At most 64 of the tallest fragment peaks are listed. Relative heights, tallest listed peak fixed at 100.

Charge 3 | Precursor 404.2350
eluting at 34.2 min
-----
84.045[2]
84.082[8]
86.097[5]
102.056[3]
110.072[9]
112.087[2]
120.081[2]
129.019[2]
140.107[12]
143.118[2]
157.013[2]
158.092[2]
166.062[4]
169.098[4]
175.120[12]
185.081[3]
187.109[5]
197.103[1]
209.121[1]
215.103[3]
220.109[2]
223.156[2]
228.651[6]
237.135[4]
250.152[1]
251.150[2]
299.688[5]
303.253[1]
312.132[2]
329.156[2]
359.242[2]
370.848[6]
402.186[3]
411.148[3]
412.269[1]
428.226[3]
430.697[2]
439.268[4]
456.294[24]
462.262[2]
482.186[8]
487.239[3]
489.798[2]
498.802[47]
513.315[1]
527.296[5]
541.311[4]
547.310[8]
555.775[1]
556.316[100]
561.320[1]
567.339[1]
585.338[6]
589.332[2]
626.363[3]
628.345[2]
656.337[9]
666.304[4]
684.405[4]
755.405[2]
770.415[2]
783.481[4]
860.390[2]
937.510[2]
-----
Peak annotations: [(175.12, "y1 +R"), (359.24, "y2 +K(+56.03)"), (456.29, "y3 +P"), (228.65, "y3²⁺"), (585.34, "y4 +E"), (684.41, "y5 +V"), (783.48, "y6 +V"), (498.80, "y8²⁺ +GR"), (556.32, "y9²⁺ +D"), (215.10, "b2 +VD"), (428.23, "b4 +GR"), (527.30, "b5 +V"), (626.36, "b6 +V"), (755.41, "b7 +E"), (158.09, "y1-NH3"), (439.27, "y3-NH3"), (489.80, "y8-H2O²⁺"), (547.31, "y9-H2O²⁺"), (187.11, "a2"), (329.16, "internal DGR"), (412.27, "internal GRVV"), (84.05, "immonium E-H2O"), (102.06, "immonium E"), (112.09, "immonium R-NH3")]
Possible identities:
1) VDGRVVEPK(+56.03)R, 0.90
PTMs: propionylation on K9
Chemical formula: C52H91N17O16
Calculated monoisotopic mass: 1209.6830 Da
Error: +0.2 ppm
Intensity explained: 65%
Bonds covered: 8 of 9
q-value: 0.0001
Precursor neutral mass: 1209.683 Da
Order not fixed by the main ion series: G3-R4

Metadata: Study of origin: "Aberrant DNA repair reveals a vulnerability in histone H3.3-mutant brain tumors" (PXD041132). The sample originates from Homo sapiens. The study asks how pediatric glioma histone H3.3 mutations (K27M, G34R, G34V) affect histone modifications alongside aberrant DNA repair. U2OS cells expressing SNAP-tagged wild-type or mutant H3.3 were extracted, and histone bands were profiled for post-translational modifications by label-free LC-MS/MS, with solvent blanks included. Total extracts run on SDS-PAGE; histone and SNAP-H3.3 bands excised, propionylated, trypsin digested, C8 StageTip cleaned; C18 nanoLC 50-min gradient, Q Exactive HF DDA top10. Sample conditions: strain: U2OS; material: cells (histone gel bands from total extract). The protease used was trypsin. How were the spectra acquired? On Q Exactive HF, using HCD.